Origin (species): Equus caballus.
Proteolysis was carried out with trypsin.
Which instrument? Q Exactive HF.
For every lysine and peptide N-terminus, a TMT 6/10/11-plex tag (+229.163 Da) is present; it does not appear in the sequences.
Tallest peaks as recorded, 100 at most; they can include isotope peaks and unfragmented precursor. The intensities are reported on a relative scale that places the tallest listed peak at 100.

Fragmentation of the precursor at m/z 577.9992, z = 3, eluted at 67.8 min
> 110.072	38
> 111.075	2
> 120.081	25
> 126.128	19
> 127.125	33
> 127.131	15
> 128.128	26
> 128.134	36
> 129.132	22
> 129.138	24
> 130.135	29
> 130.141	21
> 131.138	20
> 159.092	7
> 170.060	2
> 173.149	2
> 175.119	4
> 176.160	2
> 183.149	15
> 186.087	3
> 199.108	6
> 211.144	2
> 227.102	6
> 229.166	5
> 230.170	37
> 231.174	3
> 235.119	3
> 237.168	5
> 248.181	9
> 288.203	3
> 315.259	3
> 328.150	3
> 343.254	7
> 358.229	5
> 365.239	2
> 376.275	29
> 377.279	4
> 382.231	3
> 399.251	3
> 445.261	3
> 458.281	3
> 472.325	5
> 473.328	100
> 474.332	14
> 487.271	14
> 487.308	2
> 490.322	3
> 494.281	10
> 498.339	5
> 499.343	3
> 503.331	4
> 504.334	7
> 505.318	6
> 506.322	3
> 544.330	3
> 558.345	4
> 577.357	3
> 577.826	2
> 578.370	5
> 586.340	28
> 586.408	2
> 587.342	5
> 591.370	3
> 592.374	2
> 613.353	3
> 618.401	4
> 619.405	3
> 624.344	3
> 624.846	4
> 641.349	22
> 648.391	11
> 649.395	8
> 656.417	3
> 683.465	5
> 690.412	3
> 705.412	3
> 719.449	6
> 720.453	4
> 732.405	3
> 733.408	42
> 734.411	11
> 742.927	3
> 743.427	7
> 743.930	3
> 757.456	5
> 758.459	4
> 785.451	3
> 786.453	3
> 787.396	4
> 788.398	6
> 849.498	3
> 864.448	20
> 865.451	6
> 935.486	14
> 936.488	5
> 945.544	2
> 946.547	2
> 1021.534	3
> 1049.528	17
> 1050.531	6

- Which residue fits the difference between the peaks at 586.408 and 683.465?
  The separation is 97.057, consistent with proline (P) at residue mass 97.053.

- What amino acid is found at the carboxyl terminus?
  Lysine, K.

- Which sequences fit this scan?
  QEVFMANPIPK
Confidence: secure

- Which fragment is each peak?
  473.328 → y2
733.408 → b4
230.170 → intact tag
128.134 → reporter ion
127.125 → reporter ion
130.135 → reporter ion
376.275 → y1
586.340 → b3
128.128 → reporter ion
120.081 → imm F
129.138 → reporter ion
129.132 → reporter ion
130.141 → reporter ion
131.138 → reporter ion
864.448 → b5
126.128 → reporter ion
1049.528 → b7
127.131 → reporter ion
183.149 → internal PI-CO
487.271 → b2
935.486 → b6
474.332 → y2 isotope
734.411 → b4 isotope
865.451 → b5 isotope
1050.531 → b7 isotope
587.342 → b3 isotope
358.229 → b1
936.488 → b6 isotope
237.168 → y2 2+
683.465 → y4
558.345 → a3
377.279 → y1 isotope
186.087 → internal AN
705.412 → a4
1021.534 → a7
231.174 → intact tag isotope
211.144 → internal PI
586.408 → y3
Probable second peptide in the scan: LFTGHPETLEK [z=3] - b2 490.322, y2 505.318, b3 591.370, y3 618.401, b4 648.391, y4 719.449, b5 785.451, y6 945.544